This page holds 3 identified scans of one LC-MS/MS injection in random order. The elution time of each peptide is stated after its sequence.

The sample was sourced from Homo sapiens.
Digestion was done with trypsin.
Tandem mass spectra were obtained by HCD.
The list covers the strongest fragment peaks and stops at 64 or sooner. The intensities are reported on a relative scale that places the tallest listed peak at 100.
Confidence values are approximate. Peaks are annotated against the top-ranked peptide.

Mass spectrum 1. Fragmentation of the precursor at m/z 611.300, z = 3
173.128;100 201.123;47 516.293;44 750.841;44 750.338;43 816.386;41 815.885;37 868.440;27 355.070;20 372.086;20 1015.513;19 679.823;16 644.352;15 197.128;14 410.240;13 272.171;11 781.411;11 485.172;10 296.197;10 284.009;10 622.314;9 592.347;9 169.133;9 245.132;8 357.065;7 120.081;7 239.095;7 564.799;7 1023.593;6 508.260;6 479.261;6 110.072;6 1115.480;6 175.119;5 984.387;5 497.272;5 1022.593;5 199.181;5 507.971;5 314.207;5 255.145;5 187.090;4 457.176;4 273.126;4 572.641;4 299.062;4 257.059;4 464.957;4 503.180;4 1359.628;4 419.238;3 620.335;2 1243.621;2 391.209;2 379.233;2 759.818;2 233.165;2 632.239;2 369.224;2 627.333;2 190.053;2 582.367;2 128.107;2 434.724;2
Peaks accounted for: imm H (110.07); imm F (120.08); a2 (173.13); y1 (175.12); b2 (201.12); y2-NH3 (255.15); y2 (272.17); b3-H2O (296.20); b3 (314.21); y6^2 (391.21); y3 (419.24); y7^2 (434.72); y8^2 (508.26); y4 (516.29); y9^2 (564.80); y10^2 (622.31); y5 (644.35); y11^2 (679.82); y12-H2O^2 (750.84); y6 (781.41); y13^2 (816.39); y7 (868.44); y8 (1015.51); y10 (1243.62)
Top candidate: SLLC[+57.0215]DDLFSHQPFPR
Confidence: confident, 99%
Retention time: 54.1 min

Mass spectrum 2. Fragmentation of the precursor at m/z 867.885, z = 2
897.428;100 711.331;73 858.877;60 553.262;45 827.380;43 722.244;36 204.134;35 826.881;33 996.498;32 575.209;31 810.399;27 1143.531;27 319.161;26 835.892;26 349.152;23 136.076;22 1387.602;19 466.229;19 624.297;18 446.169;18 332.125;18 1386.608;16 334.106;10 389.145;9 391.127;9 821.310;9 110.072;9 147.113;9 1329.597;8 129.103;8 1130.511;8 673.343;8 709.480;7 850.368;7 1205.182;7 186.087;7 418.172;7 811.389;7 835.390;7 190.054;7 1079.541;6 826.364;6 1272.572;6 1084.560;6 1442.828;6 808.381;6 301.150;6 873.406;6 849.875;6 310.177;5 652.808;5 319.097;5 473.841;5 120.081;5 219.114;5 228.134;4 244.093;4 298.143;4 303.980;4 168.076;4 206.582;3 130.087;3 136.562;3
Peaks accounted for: imm F (120.08); y1-H2O (129.10); y1-NH3 (130.09); imm Y (136.08); y1 (147.11); b2-H2O (168.08); b2 (186.09); y2 (204.13); internal GGE (244.09); y3-H2O (301.15); y3 (319.16); b3-NH3 (332.13); internal GEM[+15.9949] (334.11); b3 (349.15); b4-NH3 (389.15); internal GGEM[+15.9949] (391.13); b5-NH3 (446.17); y4 (466.23); y5 (553.26); b6-NH3 (575.21); y6 (624.30); y7 (711.33); b7-NH3 (722.24); y8 (810.40); b8-NH3 (821.31); p-H2O^2 (858.88); y9 (897.43); y10 (996.50); y11-CH4SO (1079.54); y11 (1143.53); y12 (1272.57); y13 (1329.60); y14 (1386.61); y14 M+1 (1387.60)
Top candidate: QGYGGEM[+15.9949]VSVSASFDGK
Confidence: confident, 99%
Retention time: 46.1 min

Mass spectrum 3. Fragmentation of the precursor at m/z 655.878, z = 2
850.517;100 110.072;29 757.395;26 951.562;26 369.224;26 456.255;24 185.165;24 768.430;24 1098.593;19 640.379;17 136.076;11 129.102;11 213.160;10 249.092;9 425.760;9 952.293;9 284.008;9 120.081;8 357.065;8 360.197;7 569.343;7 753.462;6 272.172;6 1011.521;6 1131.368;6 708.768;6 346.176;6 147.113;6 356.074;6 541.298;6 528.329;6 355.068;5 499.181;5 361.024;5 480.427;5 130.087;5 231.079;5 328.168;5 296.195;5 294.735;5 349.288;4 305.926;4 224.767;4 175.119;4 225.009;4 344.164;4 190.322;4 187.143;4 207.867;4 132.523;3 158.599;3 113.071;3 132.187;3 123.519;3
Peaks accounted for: y1 (175.12); a2 (185.17); b2 (213.16); internal M[+15.9949]T-H2O (231.08); internal M[+15.9949]T (249.09); y2 (272.17); b3-CH4SO (296.20); b3 (360.20); y3 (369.22); y8^2 (425.76); y4 (456.26); y10-NH3^2 (541.30); y5 (569.34); y6 (640.38); y7 (753.46); y8 (850.52); y9 (951.56); y10 (1098.59)
Top candidate: VLM[+15.9949]TPLALSPPR
Confidence: confident, 99%
Retention time: 46.0 min